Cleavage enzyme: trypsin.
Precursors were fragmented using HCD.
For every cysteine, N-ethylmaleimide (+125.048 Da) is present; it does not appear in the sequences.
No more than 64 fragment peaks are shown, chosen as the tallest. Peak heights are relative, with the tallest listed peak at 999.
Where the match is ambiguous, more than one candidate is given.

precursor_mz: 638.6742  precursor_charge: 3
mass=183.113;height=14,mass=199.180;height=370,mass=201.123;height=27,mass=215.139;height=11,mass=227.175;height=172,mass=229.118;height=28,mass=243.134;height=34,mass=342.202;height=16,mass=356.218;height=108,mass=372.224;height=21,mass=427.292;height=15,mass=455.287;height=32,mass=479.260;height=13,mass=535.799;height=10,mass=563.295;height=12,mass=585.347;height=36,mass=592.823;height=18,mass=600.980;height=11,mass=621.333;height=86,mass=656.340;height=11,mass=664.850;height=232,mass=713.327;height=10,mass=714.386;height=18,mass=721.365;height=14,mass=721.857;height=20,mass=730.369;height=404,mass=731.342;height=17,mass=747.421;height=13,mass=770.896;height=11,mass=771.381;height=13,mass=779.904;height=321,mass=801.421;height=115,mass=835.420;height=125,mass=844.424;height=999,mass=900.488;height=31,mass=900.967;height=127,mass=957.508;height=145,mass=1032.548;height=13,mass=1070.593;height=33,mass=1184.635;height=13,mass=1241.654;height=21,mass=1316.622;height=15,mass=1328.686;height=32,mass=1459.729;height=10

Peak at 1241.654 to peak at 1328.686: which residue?
They sit 87.032 apart, and that matches serine (S) (residue mass 87.032).

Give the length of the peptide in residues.
18 amino acid residues.

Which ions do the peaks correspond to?
199.180: a2
201.123: internal-EV-CO
215.139: internal-IE-CO
227.175: b2
229.118: internal-EV
243.134: internal-IE
342.202: internal-IEV
356.218: b3
372.224: y3
427.292: a4
455.287: b4
479.260: y9++
535.799: y10++
585.347: y5
592.823: y11++
600.980: y17+++
621.333: y12++
656.340: y13-NH3++
664.850: y13++
714.386: y6
721.365: y14-H2O++
721.857: y14-NH3++
770.896: y15-H2O++
779.904: y15++
801.421: y7
835.420: y16-H2O++
844.424: b8
900.488: y8
900.967: y17++
957.508: b9
1070.593: y10
1184.635: y11
1241.654: y12
1328.686: y13
1459.729: y14

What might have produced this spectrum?
IIEVMSGNLGVSEGRPQK
Match confidence: 0.99